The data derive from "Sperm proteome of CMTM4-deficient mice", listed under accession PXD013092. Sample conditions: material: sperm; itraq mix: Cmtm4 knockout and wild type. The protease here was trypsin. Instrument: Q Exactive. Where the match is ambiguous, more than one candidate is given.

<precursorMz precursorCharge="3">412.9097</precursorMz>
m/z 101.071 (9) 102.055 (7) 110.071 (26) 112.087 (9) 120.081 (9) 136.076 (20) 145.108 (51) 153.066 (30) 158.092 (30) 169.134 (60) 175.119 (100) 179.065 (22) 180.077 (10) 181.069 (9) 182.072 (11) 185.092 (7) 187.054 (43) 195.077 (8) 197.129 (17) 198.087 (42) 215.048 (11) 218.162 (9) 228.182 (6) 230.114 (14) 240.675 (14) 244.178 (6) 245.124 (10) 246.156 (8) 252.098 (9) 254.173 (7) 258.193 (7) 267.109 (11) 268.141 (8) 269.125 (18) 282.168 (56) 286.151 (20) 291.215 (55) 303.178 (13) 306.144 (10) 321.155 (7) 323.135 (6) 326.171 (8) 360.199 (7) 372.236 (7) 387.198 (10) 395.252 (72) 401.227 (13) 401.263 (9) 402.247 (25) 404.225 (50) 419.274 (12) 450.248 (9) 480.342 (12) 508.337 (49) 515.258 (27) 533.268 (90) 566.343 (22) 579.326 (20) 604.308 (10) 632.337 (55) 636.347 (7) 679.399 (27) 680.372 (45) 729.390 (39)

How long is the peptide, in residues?
Its length is 9 residues.

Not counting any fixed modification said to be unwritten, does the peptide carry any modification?
Yes. Reportable: an iTRAQ 4-plex tag on the N-terminus.

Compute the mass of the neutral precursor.
Computed: 1235.707 Da. Method: (m/z − 1.00728) × 3.

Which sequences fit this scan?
{"(+144.10)-HLLPVETQR": "very strong, 99%"}

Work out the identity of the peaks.
y1	175.119
y2	303.178
y3	404.225
y4	533.268
y5	632.337
y6	729.390
b1	282.168
b2	395.252
b3	508.337
y1-NH3	158.092
y2-NH3	286.151
y3-NH3	387.198
y4-H2O	515.258
a1	254.173
a3	480.342
internal PV-CO	169.134
internal PV	197.129
internal TQ	230.114
internal PVE	326.171
immonium Q	101.071
immonium E	102.055
immonium H	110.071
immonium R-NH3	112.087
tag ion	145.108

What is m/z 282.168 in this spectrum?
The annotation at m/z 282.168 is b1, which stands for the first residue (H), charge 1+.

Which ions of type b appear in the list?
b1, b2 and b3.